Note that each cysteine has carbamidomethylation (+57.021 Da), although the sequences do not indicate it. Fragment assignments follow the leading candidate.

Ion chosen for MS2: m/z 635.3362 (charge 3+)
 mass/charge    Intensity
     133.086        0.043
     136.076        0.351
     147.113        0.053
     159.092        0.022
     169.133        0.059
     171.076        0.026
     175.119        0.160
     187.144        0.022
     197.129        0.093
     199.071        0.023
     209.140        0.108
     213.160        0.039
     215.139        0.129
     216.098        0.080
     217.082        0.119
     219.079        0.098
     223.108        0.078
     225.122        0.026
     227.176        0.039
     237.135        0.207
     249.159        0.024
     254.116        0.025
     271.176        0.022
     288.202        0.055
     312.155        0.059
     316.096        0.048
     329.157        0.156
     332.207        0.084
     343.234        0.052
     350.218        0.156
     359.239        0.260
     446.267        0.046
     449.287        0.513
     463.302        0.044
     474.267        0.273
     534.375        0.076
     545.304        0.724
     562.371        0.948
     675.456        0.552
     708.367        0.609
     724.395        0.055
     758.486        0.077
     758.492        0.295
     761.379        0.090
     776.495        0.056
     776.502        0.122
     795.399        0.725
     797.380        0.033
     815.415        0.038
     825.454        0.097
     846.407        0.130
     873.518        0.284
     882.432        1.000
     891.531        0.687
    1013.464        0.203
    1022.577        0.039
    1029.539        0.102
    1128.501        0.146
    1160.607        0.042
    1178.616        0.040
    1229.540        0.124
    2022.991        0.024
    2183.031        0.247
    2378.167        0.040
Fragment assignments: 136.076: imm Y, 175.119: y1, 187.144: internal LT-CO, 197.129: internal LT-H2O, 199.071: internal TD-H2O, 209.140: a2, 213.160: internal VL, 215.139: internal LT, 217.082: internal TD, 219.079: internal MS, 227.176: internal IL, 237.135: b2, 271.176: y2-NH3, 288.202: y2, 332.207: b3-H2O, 350.218: b3, 359.239: y3, 446.267: b8^2+, 449.287: b4, 474.267: y4, 534.375: a5, 545.304: y5, 562.371: b5, 675.456: b6, 708.367: y6, 758.492: b7-H2O, 776.502: b7, 795.399: y7, 873.518: b8-H2O, 882.432: y8, 891.531: b8, 1013.464: y9, 1022.577: b9, 1128.501: y10, 1178.616: b11-H2O, 1229.540: y11
Top hit: HVLVILTDMSSYADALR
P(correct): 0.99
Molecular formula: C84H138N22O26S
Precursor neutral mass: 1902.987 Da

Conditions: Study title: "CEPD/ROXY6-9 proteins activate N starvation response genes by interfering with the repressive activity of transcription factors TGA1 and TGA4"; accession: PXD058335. The material is from Arabidopsis thaliana. Recorded for this sample: strain: Col-0; material: root; treatment: biotin 150 µM, 1 h; extract: streptavidin pull-down of biotinylated proteins. Protease for the digest: trypsin. MS used: Q Exactive HF. Multiply charged fragments may be listed at their singly charged m/z, since the data were charge-deconvoluted.